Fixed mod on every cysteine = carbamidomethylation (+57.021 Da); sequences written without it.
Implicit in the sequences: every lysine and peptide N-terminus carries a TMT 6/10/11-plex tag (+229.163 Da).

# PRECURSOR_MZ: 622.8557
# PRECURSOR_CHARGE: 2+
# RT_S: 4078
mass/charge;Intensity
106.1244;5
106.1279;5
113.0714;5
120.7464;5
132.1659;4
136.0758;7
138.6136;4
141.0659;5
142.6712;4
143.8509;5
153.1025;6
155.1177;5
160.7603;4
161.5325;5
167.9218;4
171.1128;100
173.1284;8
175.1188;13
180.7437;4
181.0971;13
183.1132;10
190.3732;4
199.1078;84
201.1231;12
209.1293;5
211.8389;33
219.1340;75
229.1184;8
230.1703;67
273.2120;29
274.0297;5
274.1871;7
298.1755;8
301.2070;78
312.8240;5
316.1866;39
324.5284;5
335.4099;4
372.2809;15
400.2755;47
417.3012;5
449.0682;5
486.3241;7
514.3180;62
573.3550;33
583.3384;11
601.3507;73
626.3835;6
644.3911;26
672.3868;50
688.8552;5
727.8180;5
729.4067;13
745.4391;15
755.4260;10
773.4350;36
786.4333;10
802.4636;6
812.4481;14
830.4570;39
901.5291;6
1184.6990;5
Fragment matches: 219.1340: y2; 316.1866: y3; 301.2070: b1; 400.2755: b2; 514.3180: b3; 601.3507: b4; 672.3868: b5; 773.4350: b6; 830.4570: b7; 201.1231: y2-H2O; 298.1755: y3-H2O; 583.3384: b4-H2O; 755.4260: b6-H2O; 812.4481: b7-H2O; 273.2120: a1; 372.2809: a2; 486.3241: a3; 573.3550: a4; 644.3911: a5; 745.4391: a6; 802.4636: a7; 171.1128: int. PT-CO; 181.0971: int. PT-H2O; 199.1078: int. PT; 230.1703: tag ion
What it could be:
1. AVNSATGVPTV	99%
Chemical formula: C51[13C]4H94N13[15N]O18
Error: -0.5 ppm
Explained intensity: 80%
Measured neutral mass: 1243.697 Da

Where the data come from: Source species: Homo sapiens. Experimental condition: strain: HEK293; material: cell lysate; treatment: anti-myc co-immunoprecipitation (PMP22 bait); extract: anti-myc immunoprecipitate; method: TMT 6-plex, MudPIT LC-MS/MS. The proteins had been digested by trypsin. Ion dissociation was performed by HCD.